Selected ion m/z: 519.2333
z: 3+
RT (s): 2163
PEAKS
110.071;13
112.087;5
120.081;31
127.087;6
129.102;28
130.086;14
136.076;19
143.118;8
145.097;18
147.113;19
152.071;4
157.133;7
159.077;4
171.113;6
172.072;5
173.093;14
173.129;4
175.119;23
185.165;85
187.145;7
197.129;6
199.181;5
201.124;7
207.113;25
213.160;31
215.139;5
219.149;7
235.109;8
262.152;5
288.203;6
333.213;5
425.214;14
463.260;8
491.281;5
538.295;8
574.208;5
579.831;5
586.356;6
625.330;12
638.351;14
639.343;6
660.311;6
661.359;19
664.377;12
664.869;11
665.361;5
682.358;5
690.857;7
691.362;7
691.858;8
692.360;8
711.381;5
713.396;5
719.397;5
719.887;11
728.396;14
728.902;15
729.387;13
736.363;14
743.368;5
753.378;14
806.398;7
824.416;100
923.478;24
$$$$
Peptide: NGSEADIDESLYSR
Est. probability: 90%
Other possibilities: none
Calculated monoisotopic mass: 1554.6798 Da | Explained intensity: 13% | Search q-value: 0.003 | From protein: Ubiquitin-like modifier-activating enzyme 1 (Uba1, Q02053) | Residues: 44-57 | Taxon: Mus musculus | Observed mass: 1554.678 Da | Order not shown by the fragments: N1-G2, S3-D6, I7-E9
Annotated peaks:
175.119: y1
262.152: y2
425.214: y3
538.295: y4
625.330: y5
172.072: b2
574.208: b6
736.363: y6-H2O
112.087: imm R-NH3
136.076: imm Y
Likely also present: IVADFSASVK/2 at m/z 518.79, with y1 147.113, b2 213.160, y3 333.213, y5 491.281, y6 638.351, y7 753.378, y8 824.416, y9 923.478

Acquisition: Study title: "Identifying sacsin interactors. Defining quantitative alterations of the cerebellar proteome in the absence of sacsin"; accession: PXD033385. Organisms in this study: Homo sapiens and Mus musculus. The protease used was trypsin. Method used for fragmentation: HCD.